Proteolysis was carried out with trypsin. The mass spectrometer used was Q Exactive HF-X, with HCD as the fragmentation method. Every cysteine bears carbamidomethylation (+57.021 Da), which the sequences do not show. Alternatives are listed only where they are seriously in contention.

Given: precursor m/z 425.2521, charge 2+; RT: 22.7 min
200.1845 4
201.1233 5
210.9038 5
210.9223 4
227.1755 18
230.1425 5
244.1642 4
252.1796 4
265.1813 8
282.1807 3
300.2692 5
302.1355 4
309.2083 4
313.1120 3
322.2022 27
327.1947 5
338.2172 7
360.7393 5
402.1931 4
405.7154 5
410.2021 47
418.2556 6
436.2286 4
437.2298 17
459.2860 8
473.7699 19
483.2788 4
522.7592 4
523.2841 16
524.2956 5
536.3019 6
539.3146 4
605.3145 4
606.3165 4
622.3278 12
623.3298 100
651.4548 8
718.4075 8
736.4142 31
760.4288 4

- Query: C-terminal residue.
  The residue is lysine (K).

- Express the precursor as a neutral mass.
  The neutral mass is 848.490 Da, from (m/z − 1.00728) × 2.

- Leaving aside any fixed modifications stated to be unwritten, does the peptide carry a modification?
  Reportable modification: yes; a SILAC label on K8.

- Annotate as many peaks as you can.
  * 265.1813 = y2 +NK[Label:2H(4)]
* 322.2022 = y3 +G
* 437.2298 = y4 +D
* 536.3019 = y5 +V
* 623.3298 = y6 +S
* 736.4142 = y7 +L
* 227.1755 = b2 +IL
* 605.3145 = y6-H2O
* 718.4075 = y7-H2O
* 201.1233 = internal LS
* 302.1355 = internal SVD

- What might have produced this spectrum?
  ILSVDGNK[Label:2H(4)]
Match confidence: secure, 99%